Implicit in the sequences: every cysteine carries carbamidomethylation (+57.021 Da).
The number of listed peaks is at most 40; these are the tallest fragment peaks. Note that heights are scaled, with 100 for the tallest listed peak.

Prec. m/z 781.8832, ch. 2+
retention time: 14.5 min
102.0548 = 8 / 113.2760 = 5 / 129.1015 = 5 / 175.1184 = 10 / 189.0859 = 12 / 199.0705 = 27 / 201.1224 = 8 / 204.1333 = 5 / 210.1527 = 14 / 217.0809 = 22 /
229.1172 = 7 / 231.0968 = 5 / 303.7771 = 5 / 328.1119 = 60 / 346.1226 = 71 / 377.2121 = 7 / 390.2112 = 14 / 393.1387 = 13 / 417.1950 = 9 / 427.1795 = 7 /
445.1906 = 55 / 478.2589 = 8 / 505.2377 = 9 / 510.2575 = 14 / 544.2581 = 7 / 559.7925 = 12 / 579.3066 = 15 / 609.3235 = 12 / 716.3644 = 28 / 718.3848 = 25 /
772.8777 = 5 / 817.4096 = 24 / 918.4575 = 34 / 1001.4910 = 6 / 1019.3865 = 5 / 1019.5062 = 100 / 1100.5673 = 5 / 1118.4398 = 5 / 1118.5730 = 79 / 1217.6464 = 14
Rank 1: DTEVVTTTHTTTTR, probability 0.99
Calculated monoisotopic mass: 1561.7584 Da
Share of listed intensity explained: 87%
Backbone bonds with an ion: 11 of 13
Protein: Band 4.1-like protein 1 (LOC116288924, A0A6P8HGD4)
Measured neutral mass: 1561.752 Da
Fragment assignments:
1019.5062: y9
1118.5730: y10
346.1226: b3
328.1119: b3-H2O
445.1906: b4
918.4575: y8
716.3644: y6
199.0705: b2-H2O
817.4096: y7
217.0809: b2
579.3066: y5
1217.6464: y11
510.2575: y9(2+)
609.3235: y11(2+)
189.0859: a2
559.7925: y10(2+)
175.1184: y1
417.1950: a4
102.0548: E immonium
201.1224: int. VT
478.2589: y4
544.2581: b5
427.1795: b4-H2O
377.2121: y3
229.1172: int. EV
1001.4910: y9-H2O
772.8777: precursor-H2O(2+)
1100.5673: y10-H2O
231.0968: int. TE

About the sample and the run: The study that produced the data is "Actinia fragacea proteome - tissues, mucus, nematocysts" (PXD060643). Species: Actinia fragacea. Sample conditions: extract: SDT buffer protein extract, trypsin digest. Cleavage enzyme: trypsin. Run on Q Exactive HF, fragmented with HCD.